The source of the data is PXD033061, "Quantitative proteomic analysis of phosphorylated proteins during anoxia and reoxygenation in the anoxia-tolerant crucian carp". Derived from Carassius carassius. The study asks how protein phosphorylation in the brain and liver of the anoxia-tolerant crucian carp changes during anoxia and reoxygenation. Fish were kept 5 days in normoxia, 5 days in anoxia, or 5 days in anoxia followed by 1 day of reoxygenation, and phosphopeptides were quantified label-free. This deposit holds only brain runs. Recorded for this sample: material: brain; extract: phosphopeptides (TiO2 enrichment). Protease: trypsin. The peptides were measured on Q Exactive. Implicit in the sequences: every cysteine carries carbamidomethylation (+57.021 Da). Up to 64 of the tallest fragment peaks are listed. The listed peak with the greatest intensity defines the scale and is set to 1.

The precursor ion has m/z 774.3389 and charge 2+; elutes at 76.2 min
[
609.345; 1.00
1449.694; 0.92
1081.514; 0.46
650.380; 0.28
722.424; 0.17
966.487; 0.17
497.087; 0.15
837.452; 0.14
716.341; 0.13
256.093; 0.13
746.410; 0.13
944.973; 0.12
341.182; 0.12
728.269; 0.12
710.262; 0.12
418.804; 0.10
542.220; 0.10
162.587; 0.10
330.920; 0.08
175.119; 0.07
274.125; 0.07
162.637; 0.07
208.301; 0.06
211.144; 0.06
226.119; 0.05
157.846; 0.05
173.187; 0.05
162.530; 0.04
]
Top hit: DAS[+79.9663]LDEDIPLSHR
Match confidence: 99%
PTMs: phosphorylation on S3
Chemical formula: C61H99N18O27P
Precursor mass error: -2.1 ppm
Explained intensity: 46%
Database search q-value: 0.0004
Measured neutral mass: 1546.663 Da
Annotated peaks:
y5 609.345
y9 1081.514
y6 722.424
y8 966.487
y7 837.452
b3-H3PO4 256.093
b7-H3PO4 728.269
y1 175.119
int(IP) 211.144